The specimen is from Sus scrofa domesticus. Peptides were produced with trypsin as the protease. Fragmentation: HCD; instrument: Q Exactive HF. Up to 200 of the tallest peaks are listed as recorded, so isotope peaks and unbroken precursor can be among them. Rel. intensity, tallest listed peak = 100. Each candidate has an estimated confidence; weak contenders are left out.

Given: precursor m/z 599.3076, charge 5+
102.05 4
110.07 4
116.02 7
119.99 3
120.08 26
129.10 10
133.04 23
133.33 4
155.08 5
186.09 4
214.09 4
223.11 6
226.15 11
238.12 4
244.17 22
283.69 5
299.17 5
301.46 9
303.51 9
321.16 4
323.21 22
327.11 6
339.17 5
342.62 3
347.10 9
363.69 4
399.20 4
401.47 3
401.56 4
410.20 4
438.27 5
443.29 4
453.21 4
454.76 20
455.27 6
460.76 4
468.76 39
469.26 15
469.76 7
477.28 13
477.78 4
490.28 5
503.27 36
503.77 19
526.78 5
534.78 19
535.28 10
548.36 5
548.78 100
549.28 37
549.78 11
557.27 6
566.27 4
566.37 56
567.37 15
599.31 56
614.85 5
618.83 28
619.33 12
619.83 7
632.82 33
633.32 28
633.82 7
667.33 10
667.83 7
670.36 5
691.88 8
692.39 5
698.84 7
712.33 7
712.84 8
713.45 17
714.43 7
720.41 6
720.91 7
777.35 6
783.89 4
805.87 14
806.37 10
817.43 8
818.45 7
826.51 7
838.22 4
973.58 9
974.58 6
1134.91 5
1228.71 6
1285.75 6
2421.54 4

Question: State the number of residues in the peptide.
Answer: Length: 27 residues.

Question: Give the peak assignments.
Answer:
  244.17 y2
  566.37 y5
  283.69 y5(2+)
  713.45 y6
  826.51 y7
  973.58 y8
  1228.71 y11
  614.85 y11(2+)
  1285.75 y12
  691.88 y13(2+)
  720.41 y14(2+)
  363.69 b6(2+)
  468.76 b8(2+)
  548.78 b9(2+)
  632.82 b11(2+)
  712.84 b12(2+)
  777.35 b13(2+)
  805.87 b14(2+)
  129.10 y1-H2O
  226.15 y2-H2O
  120.08 b2-NH3(2+)
  155.08 internal GP
  323.21 internal PPK
  339.17 internal PGPS
  347.10 internal C[+57.0215]EG
  557.27 internal PGPSAF
  102.05 imm. E
  133.04 imm. C(cam)
  469.26 b8(2+) M+1
  469.76 b8(2+) M+2
  549.28 b9(2+) M+1
  549.78 b9(2+) M+2
  567.37 y5 M+1
  633.32 b11(2+) M+1
  633.82 b11(2+) M+2
  692.39 y13(2+) M+1
  720.91 y14(2+) M+1
  806.37 b14(2+) M+1
  974.58 y8 M+1

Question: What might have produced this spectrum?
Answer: RVGRPC[+57.0215]PIC[+57.0215]PAC[+57.0215]EGPGPSAFIFPPKPK
Probability correct: 99%

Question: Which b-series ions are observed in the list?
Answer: b6, b8, b9, b11, b12, b13 and b14.

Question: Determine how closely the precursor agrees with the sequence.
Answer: -0.6 ppm, based on a calculated m/z of 599.3080.

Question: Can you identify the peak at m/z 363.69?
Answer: You are looking at b6(2+) at m/z 363.69, which corresponds to the first 6 residues (RVGRPC), charge 2+.